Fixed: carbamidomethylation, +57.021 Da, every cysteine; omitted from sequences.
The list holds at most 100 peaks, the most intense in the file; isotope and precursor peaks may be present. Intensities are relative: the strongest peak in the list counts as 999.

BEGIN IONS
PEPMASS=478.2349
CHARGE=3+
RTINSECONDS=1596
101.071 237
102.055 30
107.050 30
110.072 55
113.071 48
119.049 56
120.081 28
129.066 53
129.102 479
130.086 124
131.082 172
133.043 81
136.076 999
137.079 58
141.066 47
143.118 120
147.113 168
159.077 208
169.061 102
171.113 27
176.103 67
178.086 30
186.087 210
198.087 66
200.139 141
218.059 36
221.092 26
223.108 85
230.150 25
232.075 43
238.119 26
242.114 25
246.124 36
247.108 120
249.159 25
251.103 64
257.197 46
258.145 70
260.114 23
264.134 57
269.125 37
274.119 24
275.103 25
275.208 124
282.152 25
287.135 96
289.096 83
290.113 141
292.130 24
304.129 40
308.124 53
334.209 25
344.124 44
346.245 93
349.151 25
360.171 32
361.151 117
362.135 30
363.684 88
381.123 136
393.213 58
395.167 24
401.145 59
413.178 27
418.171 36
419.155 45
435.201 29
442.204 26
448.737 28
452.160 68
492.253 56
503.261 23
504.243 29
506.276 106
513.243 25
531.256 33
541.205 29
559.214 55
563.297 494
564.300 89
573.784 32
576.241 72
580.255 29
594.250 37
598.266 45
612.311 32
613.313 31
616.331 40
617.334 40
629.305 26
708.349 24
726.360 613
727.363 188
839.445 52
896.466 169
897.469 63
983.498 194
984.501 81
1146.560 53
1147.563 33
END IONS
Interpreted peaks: y1 = 147.113; y2 = 275.208; y3 = 346.245; y4 = 506.276; y5 = 563.297; y5^2+ = 282.152; y6 = 726.360; y6^2+ = 363.684; y7 = 839.445; y8 = 896.466; y8^2+ = 448.737; y9 = 983.498; y9^2+ = 492.253; y10 = 1146.560; y10^2+ = 573.784; b2 = 159.077; b3 = 287.135; b6 = 594.250; y1-H2O = 129.102; y1-NH3 = 130.086; y2-H2O = 257.197; y11-NH3^2+ = 629.305; b2-H2O = 141.066; b3-H2O = 269.125; b6-H2O = 576.241; a2 = 131.082; internal-GI-CO = 143.118; internal-GI = 171.113; internal-GQ = 186.087; internal-AK = 200.139; internal-GC = 218.059; internal-YG = 221.092; internal-YS-CO = 223.108; internal-CA = 232.075; internal-YS = 251.103; internal-SGI = 258.145; internal-QY-CO = 264.134; internal-GCA = 289.096; internal-YSG-H2O = 290.113; internal-QY = 292.130; internal-YSG = 308.124; internal-GQY = 349.151; internal-CAK = 360.171; internal-YGC = 381.123; internal-YGCA = 452.160; imm(Q) = 101.071; imm(C(cam)) = 133.043; imm(Y) = 136.076; imm(Y) M+1 = 137.079; y5 M+1 = 564.300; y6 M+1 = 727.363; y8 M+1 = 897.469; y9 M+1 = 984.501; y10 M+1 = 1147.563
Peptide call: TGQYSGIYGCAKK
Probability: 99%
Mods: only the fixed ones
Precursor mass error: +0.9 ppm
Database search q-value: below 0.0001
Protein: Mitochondrial adenyl nucleotide antiporter SLC25A24 (Slc25a24, Q8BMD8)
Observed mass: 1431.683 Da
Order not fixed by the main ion series: T1-G2

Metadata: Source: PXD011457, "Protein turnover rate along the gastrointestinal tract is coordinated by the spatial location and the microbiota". This one is from Mus musculus. Experimental condition: fraction: SAX fraction pH 11. The proteins had been digested by trypsin. Which fragmentation method? HCD.